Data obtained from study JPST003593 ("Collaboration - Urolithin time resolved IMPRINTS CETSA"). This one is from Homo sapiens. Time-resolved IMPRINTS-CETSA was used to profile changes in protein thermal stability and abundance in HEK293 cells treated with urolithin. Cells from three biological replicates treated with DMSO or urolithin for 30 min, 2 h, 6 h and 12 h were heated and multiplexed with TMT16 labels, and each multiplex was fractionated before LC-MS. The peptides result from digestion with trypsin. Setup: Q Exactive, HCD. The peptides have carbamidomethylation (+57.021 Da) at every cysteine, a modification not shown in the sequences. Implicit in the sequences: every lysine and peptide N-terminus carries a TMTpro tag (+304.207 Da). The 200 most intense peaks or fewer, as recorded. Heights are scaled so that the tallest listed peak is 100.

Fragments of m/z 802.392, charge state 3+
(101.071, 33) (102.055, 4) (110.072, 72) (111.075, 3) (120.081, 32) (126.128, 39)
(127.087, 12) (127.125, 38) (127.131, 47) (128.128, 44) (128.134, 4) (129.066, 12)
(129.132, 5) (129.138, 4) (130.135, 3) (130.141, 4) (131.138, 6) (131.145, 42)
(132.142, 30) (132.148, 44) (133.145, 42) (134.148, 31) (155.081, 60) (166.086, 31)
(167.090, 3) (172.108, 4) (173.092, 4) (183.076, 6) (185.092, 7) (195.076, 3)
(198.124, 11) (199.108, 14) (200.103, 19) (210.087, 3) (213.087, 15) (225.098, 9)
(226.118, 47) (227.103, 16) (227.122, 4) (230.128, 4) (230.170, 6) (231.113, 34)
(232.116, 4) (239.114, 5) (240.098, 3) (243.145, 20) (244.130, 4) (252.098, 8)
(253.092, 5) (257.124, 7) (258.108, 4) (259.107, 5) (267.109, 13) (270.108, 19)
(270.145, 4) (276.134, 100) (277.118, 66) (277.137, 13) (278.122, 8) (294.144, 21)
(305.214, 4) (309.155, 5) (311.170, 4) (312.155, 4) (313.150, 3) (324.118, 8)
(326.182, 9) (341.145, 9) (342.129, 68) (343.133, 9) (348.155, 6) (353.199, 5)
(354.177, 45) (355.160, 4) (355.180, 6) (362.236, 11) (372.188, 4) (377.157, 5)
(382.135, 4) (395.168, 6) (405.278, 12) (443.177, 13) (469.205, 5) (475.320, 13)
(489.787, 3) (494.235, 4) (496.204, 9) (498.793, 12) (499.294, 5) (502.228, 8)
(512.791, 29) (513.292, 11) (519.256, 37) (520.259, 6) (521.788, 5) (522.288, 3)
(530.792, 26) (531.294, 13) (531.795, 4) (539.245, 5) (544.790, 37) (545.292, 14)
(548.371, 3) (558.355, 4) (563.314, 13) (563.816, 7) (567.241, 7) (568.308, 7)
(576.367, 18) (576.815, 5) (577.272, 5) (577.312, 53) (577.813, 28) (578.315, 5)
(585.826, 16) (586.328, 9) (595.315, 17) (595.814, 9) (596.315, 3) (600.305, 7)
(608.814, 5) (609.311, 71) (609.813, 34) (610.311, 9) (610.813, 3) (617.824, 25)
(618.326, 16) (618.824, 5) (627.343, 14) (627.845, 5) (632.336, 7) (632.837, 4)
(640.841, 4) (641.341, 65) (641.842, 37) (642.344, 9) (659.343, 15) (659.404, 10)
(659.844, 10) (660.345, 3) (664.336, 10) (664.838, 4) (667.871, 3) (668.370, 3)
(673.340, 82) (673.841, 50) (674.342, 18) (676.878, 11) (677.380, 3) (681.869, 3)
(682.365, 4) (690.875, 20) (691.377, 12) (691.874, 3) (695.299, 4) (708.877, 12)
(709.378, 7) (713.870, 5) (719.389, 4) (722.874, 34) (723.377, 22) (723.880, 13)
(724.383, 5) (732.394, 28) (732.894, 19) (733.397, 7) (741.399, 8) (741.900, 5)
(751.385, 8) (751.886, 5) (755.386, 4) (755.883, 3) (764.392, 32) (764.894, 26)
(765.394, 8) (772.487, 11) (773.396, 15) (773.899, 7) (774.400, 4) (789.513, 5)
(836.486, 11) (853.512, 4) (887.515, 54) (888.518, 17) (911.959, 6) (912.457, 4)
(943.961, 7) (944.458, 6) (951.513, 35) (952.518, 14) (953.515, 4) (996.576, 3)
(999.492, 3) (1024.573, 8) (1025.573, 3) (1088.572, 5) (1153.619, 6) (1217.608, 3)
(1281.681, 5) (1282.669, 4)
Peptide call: GLTM(ox)LDHEQVTPEDPGAQF [99%]
Modified residues: oxidation on M4 | Bond coverage: 13 of 18 | Taxon: Homo sapiens | Specificity: one end was not made by the enzyme
Peak annotations:
  101.071 Imm-Q
  102.055 Imm-E
  110.072 Imm-H
  111.075 Imm-H iso1
  120.081 Imm-F
  126.128 reporter ion
  127.125 reporter ion
  127.131 reporter ion
  128.128 reporter ion
  128.134 reporter ion
  129.132 reporter ion
  129.138 reporter ion
  130.135 reporter ion
  130.141 reporter ion
  131.138 reporter ion
  131.145 reporter ion
  132.142 reporter ion
  132.148 reporter ion
  133.145 reporter ion
  134.148 reporter ion
  166.086 y1
  167.090 y1 iso1
  226.118 internal PGA
  227.122 internal PGA iso1
  257.124 internal GAQ
  270.108 internal DPG
  276.134 y2-H2O
  277.118 y2-NH3
  277.137 y2-H2O iso1
  278.122 y2-NH3 iso1
  294.144 y2
  305.214 intact tag
  324.118 internal PED-H2O
  341.145 internal DPGA
  342.129 internal PED
  343.133 internal PED iso1
  348.155 y3-NH3
  354.177 internal PGAQ
  355.180 internal PGAQ iso1
  362.236 b1
  377.157 internal HEQ-H2O
  382.135 internal DHE
  395.168 internal HEQ
  443.177 internal TPED
  475.320 b2
  494.235 internal HEQV
  496.204 internal PEDPG
  502.228 y5-NH3
  519.256 y5
  520.259 y5 iso1
  544.790 b7++
  545.292 b7++ iso1
  548.371 a3
  558.355 b3-H2O
  567.241 internal PEDPGA
  576.367 b3
  600.305 b8-H2O++
  609.311 b8++
  609.813 b8++ iso1
  610.311 b8++ iso2
  610.813 b8++ iso3
  659.404 b4-CH4SO
  664.336 b9-H2O++
  664.838 b9-H2O++ iso1
  673.340 b9++
  673.841 b9++ iso1
  674.342 b9++ iso2
  713.870 b10-H2O++
  722.874 b10++
  723.377 b10++ iso1
  723.880 b10++ iso2
  724.383 b10++ iso3
  764.392 b11-H2O++
  764.894 b11-H2O++ iso1
  765.394 b11-H2O++ iso2
  772.487 b5-CH4SO
  773.396 b11++
  773.899 b11++ iso1
  774.400 b11++ iso2
  836.486 b5
  887.515 b6-CH4SO
  888.518 b6-CH4SO iso1
  943.961 b14++
  944.458 b14++ iso1
  951.513 b6
  952.518 b6 iso1
  953.515 b6 iso2
  1024.573 b7-CH4SO
  1025.573 b7-CH4SO iso1
  1088.572 b7
  1153.619 b8-CH4SO
  1217.608 b8
  1281.681 b9-CH4SO